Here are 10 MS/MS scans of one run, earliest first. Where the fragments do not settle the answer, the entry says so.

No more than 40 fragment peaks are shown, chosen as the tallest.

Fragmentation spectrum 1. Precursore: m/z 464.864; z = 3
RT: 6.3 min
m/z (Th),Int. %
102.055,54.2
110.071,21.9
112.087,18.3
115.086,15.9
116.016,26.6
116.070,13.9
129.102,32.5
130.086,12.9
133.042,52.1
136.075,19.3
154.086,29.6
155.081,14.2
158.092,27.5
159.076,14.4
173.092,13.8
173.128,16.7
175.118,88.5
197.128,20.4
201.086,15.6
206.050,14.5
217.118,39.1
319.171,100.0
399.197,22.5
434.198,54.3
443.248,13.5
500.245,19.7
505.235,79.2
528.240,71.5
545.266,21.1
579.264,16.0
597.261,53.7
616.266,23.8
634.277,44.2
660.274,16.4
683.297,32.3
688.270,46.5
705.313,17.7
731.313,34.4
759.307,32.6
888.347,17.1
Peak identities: 175.12 y1; 319.17 y3; 434.20 y4; 505.24 y5; 634.28 y6; 705.31 y7; 399.20 b3; 528.24 b4; 688.27 b5; 759.31 b6; 888.35 b7; 158.09 y1-NH3; 616.27 y6-H2O; 500.25 a4; 660.27 a5; 731.31 a6; 173.09 internal EA-CO; 201.09 internal EA; 102.06 imm(E); 112.09 imm(R-NH3); 133.04 imm(C(cam))
ID: [Acetyl]-REAEC[Carbamidomethyl]AEADSGR 85%
Modifications: acetylation on the N-terminus and carbamidomethylation on C5; Molecular formula: C52H85N19O24S; Calculated mass: 1391.5736 Da

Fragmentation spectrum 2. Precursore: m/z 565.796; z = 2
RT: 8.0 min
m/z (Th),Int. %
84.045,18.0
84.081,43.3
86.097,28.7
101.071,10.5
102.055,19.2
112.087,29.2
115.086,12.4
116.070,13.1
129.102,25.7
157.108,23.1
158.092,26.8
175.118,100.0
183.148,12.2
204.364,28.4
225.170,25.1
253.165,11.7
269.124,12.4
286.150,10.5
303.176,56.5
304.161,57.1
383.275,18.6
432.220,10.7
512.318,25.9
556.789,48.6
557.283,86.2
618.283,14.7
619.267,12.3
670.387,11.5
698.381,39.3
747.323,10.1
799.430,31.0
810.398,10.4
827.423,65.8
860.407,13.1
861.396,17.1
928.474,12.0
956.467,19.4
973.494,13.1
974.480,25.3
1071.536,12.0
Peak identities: 175.12 y1; 303.18 y2; 432.22 y3; 618.28 y5; 747.32 y6; 860.41 y7; 973.49 y8; 383.28 b3; 512.32 b4; 698.38 b6; 827.42 b7; 157.11 y1-H2O; 158.09 y1-NH3; 286.15 y2-NH3; 956.47 y8-NH3; 253.17 b2-NH3; 810.40 b7-NH3; 670.39 a6; 799.43 a7; 556.79 prec-NH3++; 84.05 imm(E-H2O); 86.10 imm(L/I); 101.07 imm(Q); 102.06 imm(E); 112.09 imm(R-NH3)
ID: RLLEGEEQR via the M+1 peak 90%
Modifications: none; Molecular formula: C46H80N16O17; Calculated mass: 1128.5887 Da

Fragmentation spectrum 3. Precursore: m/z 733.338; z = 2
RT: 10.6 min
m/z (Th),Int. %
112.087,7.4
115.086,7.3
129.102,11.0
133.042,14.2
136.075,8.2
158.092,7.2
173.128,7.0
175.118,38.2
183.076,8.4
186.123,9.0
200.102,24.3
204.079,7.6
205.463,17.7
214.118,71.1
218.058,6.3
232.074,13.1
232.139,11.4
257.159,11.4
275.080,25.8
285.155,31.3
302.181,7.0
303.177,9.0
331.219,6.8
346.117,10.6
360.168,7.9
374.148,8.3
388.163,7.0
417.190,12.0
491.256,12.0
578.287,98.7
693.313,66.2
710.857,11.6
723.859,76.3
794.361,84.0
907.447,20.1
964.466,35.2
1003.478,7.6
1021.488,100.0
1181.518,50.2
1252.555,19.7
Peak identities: 175.12 y1; 232.14 y2; 303.18 y3; 491.26 y5; 578.29 y6; 693.31 y7; 794.36 y8; 907.45 y9; 964.47 y10; 1021.49 y11; 1181.52 y12; 1252.56 y13; 214.12 b3; 285.16 b4; 158.09 y1-NH3; 1003.48 y11-H2O; 186.12 a3; 257.16 a4; 204.08 internal AC[Carbamidomethyl]-CO; 218.06 internal C[Carbamidomethyl]G; 232.07 internal AC[Carbamidomethyl]; 275.08 internal C[Carbamidomethyl]GG; 346.12 internal AC[Carbamidomethyl]GG; 388.16 internal GVAC[Carbamidomethyl]; 112.09 imm(R-NH3); 133.04 imm(C(cam))
ID: GGVAC[Carbamidomethyl]GGLTDSSTAGR 75%

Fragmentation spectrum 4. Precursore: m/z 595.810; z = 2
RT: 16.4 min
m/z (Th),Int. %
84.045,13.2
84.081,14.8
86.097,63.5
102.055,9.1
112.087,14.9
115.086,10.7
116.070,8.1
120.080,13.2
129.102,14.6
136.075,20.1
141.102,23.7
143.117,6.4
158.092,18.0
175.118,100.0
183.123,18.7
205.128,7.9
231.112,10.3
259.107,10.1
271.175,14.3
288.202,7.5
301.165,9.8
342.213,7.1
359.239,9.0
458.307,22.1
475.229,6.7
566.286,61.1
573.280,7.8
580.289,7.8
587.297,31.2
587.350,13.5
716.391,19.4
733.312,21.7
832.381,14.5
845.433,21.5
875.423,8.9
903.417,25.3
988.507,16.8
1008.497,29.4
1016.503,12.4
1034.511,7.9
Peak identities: 175.12 y1; 288.20 y2; 359.24 y3; 458.31 y4; 587.35 y5; 716.39 y6; 845.43 y7; 1008.50 y8; 183.12 b1; 475.23 b3; 733.31 b5; 832.38 b6; 903.42 b7; 1016.50 b8; 158.09 y1-NH3; 271.18 y2-NH3; 342.21 y3-NH3; 875.42 a7; 988.51 a8; 587.30 prec-NH3++; 84.05 imm(E-H2O); 86.10 imm(L/I); 102.06 imm(E); 112.09 imm(R-NH3); 136.08 imm(Y)
ID: [Delta:H(2)C(2)]-RYEEEVALR 85%
Modifications: an acetaldehyde adduct on the N-terminus; Calculated mass: 1189.6091 Da

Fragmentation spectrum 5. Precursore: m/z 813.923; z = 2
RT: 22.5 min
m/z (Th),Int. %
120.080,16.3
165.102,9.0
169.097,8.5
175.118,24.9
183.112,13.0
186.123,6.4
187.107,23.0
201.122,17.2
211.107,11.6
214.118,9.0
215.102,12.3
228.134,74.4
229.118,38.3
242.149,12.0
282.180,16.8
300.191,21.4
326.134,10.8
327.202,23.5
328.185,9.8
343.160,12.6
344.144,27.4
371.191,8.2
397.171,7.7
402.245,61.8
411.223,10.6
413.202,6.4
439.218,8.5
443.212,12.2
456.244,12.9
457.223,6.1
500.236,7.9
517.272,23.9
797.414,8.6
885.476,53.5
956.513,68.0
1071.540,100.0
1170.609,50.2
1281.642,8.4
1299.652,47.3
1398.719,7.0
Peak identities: 175.12 y1; 402.25 y3; 517.27 y4; 885.48 y8; 956.51 y9; 1071.54 y10; 1170.61 y11; 1299.65 y12; 1398.72 y13; 228.13 b2; 327.20 b3; 456.24 b4; 797.41 y7-NH3; 1281.64 y12-H2O; 211.11 b2-NH3; 439.22 b4-NH3; 169.10 internal AP; 183.11 internal TV-H2O; 186.12 internal NV-CO; 187.11 internal VD-CO; 201.12 internal TV; 214.12 internal NV; 215.10 internal VD; 229.12 internal VE; 326.13 internal EVD-H2O; 328.19 internal VEV; 343.16 internal NVE; 344.14 internal EVD; 413.20 internal PTVD; 443.21 internal VEVD
ID: LNVEVDAAPTVDLNR via the M+1 peak 90%
Modifications: none; Molecular formula: C69H116N20O25; Calculated mass: 1624.8420 Da

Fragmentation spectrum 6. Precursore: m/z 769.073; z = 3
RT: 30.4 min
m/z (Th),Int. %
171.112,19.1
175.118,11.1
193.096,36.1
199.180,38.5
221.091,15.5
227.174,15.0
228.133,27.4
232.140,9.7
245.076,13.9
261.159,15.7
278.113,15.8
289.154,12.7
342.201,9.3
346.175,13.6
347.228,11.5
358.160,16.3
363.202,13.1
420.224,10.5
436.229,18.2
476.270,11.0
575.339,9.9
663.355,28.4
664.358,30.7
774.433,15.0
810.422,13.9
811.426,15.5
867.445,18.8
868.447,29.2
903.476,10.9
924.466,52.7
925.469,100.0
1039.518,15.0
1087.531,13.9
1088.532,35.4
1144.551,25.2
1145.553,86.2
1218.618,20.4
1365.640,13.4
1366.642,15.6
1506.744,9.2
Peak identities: 347.23 y3; 476.27 y4; 575.34 y5; 774.43 y7; 903.48 y8; 1218.62 y11; 1506.74 y13; 810.42 y14++; 1039.52 y18++; 227.17 b2; 342.20 b3; 199.18 a2; 358.16 internal LDE
ID: ILDELTLC[Carbamidomethyl]KSDLEAQVESLK via the M+1 peak 99%
Modifications: carbamidomethylation on C8; Molecular formula: C99H170N24O36S; Calculated mass: 2303.1930 Da

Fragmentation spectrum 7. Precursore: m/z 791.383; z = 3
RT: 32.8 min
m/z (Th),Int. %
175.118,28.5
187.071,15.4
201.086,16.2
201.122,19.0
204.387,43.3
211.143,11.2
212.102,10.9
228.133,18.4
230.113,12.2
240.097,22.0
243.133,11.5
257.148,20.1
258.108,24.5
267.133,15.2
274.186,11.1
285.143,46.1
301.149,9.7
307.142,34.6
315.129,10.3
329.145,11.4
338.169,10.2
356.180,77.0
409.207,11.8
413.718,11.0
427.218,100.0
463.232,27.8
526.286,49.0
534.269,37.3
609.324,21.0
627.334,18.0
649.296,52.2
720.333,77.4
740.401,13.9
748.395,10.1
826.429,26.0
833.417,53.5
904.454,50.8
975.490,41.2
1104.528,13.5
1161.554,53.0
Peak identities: no assignments
ID: unassigned

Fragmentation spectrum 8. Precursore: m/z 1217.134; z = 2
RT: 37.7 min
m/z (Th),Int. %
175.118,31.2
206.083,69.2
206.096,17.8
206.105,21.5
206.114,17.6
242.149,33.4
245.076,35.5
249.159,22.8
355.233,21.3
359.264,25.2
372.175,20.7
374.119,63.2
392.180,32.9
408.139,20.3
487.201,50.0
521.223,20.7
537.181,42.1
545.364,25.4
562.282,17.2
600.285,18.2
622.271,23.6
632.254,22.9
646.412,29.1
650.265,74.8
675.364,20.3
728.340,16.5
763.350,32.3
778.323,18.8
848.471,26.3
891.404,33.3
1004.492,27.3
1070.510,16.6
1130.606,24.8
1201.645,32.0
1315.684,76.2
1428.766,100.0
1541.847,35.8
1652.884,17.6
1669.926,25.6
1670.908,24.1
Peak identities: 359.26 y3; 545.36 y5; 646.41 y6; 848.47 y8; 763.35 b6; 249.16 a2
ID: LYEEEVC[Carbamidomethyl]VLQAHISDTSVIVK via the M+1 peak 65%

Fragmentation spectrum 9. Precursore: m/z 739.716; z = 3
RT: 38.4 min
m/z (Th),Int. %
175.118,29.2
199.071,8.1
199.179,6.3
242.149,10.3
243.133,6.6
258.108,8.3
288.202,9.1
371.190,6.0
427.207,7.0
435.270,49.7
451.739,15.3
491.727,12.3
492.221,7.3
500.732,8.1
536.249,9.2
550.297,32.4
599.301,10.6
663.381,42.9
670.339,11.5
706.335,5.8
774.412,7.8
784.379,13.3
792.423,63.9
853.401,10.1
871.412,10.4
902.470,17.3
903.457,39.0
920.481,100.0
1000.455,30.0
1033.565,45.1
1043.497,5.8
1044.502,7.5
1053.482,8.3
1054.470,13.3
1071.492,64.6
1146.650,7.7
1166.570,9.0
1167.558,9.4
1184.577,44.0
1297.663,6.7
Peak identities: 175.12 y1; 288.20 y2; 435.27 y3; 550.30 y4; 663.38 y5; 792.42 y6; 920.48 y7; 1033.57 y8; 1146.65 y9; 242.15 b2; 599.30 b5; 670.34 b6; 784.38 b7; 871.41 b8; 1000.46 b9; 500.73 b9++; 1071.49 b10; 536.25 b10++; 1184.58 b11; 1297.66 b12; 902.47 y7-H2O; 903.46 y7-NH3; 451.74 y7-H2O++; 853.40 b8-H2O; 427.21 b8-H2O++; 491.73 b9-H2O++; 492.22 b9-NH3++; 1053.48 b10-H2O; 1054.47 b10-NH3; 1166.57 b11-H2O; 1167.56 b11-NH3; 1043.50 a10; 243.13 internal LE; 258.11 internal QE; 371.19 internal IQE; 1044.50 a10 isotope
ID: [Delta:H(2)C(2)]-KSDLEANSEALIQEIDFLR 80%

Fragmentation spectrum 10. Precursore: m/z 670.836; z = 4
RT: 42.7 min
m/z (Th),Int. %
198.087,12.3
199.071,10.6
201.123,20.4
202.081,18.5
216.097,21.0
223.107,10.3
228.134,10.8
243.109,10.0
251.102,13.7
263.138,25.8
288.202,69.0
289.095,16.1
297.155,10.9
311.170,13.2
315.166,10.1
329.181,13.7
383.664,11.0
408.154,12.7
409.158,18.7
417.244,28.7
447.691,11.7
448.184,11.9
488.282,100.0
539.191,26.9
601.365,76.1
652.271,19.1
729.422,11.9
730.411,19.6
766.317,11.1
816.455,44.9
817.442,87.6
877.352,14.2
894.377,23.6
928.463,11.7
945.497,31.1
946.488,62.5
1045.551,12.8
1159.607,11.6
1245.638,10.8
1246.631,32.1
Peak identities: 288.20 y2; 417.24 y3; 488.28 y4; 601.37 y5; 730.41 y6; 817.44 y7; 946.49 y8; 1045.55 y9; 1246.63 y11; 251.10 b2; 539.19 b4; 652.27 b5; 766.32 b6; 894.38 b7; 928.46 y8-H2O; 877.35 b7-NH3; 223.11 a2; 198.09 internal QS-H2O; 201.12 internal SL; 202.08 internal SN; 216.10 internal QS; 228.13 internal LN; 243.11 internal NQ; 289.10 internal C[Carbamidomethyl]Q; 297.16 internal VQS-H2O; 311.17 internal QSL-H2O; 315.17 internal VQS; 329.18 internal QSL
ID: YSC[Carbamidomethyl]QLNQVQSLISNVESQ[Deamidated]LAEIR 90%
Modifications: carbamidomethylation on C3 and deamidation on Q18; Molecular formula: C113H186N32O41S; Calculated mass: 2679.3174 Da

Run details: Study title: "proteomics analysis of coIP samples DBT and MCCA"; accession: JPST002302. Biological source: Mus musculus. The sample: genotype: wild type; treatment: anti-MCCA antibody pull-down. Proteins were proteolysed with trypsin. The spectra come from Q Exactive, and fragmentation was by HCD.